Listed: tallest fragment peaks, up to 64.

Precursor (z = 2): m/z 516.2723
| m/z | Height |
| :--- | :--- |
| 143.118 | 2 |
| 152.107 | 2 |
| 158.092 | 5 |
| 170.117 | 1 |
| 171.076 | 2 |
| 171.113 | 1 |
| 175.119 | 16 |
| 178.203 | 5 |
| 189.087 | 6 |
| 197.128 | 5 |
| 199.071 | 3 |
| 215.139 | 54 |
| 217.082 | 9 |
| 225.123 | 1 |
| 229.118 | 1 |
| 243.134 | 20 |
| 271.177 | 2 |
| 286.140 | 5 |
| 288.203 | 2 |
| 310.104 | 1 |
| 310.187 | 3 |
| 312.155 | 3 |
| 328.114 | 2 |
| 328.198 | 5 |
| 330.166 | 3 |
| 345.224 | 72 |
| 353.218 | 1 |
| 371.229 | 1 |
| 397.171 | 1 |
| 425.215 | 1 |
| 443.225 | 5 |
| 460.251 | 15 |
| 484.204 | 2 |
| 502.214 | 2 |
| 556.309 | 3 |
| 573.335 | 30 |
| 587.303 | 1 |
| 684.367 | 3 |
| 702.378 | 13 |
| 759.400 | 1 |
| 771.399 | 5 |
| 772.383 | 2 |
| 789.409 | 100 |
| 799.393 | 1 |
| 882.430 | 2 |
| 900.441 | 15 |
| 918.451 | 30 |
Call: LESELDGLR
How sure: confident
Formula: C43H74N12O17
Precursor error: +0.5 ppm
Matched intensity: 92%
Protein: 3-hydroxyanthranilate 3,4-dioxygenase (Haao, Q78JT3)
Protein positions: 109-117
Organism: Mus musculus
Neutral mass: 1030.530 Da
Assignments: int(GL-CO) at 143.118; y1-NH3 at 158.092; int(GL) at 171.113; y1 at 175.119; int(ES-CO) at 189.087; int(ES-H2O) at 199.071; a2 at 215.139; int(ES) at 217.082; b2-H2O at 225.123; int(LD) at 229.118; b2 at 243.134; y2-NH3 at 271.177; int(LDG) at 286.140; y2 at 288.203; b3-H2O at 312.155; y3-NH3 at 328.198; b3 at 330.166; y3 at 345.224; y4-NH3 at 443.225; y4 at 460.251; y5-NH3 at 556.309; y5 at 573.335; y6-H2O at 684.367; y6 at 702.378; y7-H2O at 771.399; y7-NH3 at 772.383; y7 at 789.409; y8-H2O at 900.441; y8 at 918.451

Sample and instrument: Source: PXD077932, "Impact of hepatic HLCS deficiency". The biological source of the sample is Mus musculus. Sample details: run type: fraction series; material: liver; genotype: Hlcs floxed; time: 24 h fasted; tmt mix: eGFP-injected control and iCre-injected Hlcs liver knockout; fraction: 23. The digesting enzyme was trypsin. For these measurements the instrument was Orbitrap Fusion Lumos and fragmentation was done by HCD.